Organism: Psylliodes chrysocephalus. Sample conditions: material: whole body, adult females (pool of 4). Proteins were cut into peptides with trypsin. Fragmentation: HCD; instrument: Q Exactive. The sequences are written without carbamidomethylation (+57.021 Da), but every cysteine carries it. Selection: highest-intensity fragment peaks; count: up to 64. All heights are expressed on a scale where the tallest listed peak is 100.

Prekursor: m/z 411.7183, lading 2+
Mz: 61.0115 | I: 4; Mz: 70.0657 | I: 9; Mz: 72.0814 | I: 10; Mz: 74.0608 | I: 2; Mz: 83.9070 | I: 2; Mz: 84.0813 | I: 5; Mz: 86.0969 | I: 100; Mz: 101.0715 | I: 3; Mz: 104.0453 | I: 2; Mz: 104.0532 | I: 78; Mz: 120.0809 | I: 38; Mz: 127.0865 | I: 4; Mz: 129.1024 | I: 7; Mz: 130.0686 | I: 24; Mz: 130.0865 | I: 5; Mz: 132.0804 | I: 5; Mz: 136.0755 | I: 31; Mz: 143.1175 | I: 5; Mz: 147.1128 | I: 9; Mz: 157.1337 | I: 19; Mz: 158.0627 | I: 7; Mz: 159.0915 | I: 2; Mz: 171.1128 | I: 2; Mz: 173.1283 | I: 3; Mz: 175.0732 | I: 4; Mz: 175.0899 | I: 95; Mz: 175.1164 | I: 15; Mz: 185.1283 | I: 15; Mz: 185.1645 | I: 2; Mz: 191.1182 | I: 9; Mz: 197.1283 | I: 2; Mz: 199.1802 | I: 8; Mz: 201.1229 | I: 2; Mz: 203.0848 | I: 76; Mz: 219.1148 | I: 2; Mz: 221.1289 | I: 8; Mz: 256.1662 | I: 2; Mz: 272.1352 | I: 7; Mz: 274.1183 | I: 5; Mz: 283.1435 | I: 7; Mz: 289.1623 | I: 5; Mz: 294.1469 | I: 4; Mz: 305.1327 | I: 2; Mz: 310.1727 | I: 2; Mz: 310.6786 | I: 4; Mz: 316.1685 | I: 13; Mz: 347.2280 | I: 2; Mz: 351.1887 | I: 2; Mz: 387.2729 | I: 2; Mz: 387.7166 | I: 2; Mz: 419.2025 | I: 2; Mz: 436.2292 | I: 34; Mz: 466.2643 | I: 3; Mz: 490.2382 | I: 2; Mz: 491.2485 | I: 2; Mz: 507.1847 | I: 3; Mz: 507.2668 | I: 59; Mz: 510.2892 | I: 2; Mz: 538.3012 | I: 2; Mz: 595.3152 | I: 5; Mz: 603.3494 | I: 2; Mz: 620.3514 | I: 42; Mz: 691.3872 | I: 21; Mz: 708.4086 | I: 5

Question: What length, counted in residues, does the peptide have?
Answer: The peptide has 7 residues.

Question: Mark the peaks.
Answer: y_1 +R = 175.1164, y_2 +N = 289.1623, y_3 +F = 436.2292, y_4 +A = 507.2668, y_5 +L = 620.3514, y_5²⁺ = 310.6786, y_6 +A = 691.3872, b_2 +MA = 203.0848, b_3 +L = 316.1685, y_2-NH3 = 272.1352, y_3-NH3 = 419.2025, y_4-NH3 = 490.2382, a_2 = 175.0899, AL-CO internal = 157.1337, AL internal = 185.1283, AF-CO internal = 191.1182, AF internal = 219.1148, ALA internal = 256.1662, imm. L/I = 86.0969, imm. M = 104.0532, imm. F = 120.0809

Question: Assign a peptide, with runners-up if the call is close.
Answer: MALAFNR
Certainty: secure, 99%